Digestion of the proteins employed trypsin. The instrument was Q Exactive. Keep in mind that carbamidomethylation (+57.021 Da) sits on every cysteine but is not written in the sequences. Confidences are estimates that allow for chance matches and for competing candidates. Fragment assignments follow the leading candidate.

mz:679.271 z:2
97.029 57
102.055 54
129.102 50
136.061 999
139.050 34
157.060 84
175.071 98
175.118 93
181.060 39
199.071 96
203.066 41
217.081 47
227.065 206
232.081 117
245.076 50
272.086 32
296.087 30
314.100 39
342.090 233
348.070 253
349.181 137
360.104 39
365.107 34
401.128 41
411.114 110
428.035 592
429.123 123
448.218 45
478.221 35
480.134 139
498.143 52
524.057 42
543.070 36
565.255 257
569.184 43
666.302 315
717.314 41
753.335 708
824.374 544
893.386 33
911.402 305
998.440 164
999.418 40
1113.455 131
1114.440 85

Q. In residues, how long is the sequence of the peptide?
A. 13 amino acid residues.

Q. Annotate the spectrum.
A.
175.118	y1 +R
349.181	y3 +SS
478.221	y4 +Q[+0.9840]
565.255	y5 +S
666.302	y6 +T
753.335	y7 +S
824.374	y8 +A
911.402	y9 +S
998.440	y10 +S
1113.455	y11 +D
245.076	b2 +ED
360.104	b3 +D
893.386	y9-H2O
227.065	b2-H2O
342.090	b3-H2O
429.123	b4-H2O
102.055	a1
217.081	a2
157.060	int(SS-H2O)
175.071	int(SS)
203.066	int(DS)

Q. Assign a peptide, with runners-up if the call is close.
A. EDDSSASTSQ[+0.9840]SSR - very high, 99%

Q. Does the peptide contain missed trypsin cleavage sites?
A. None.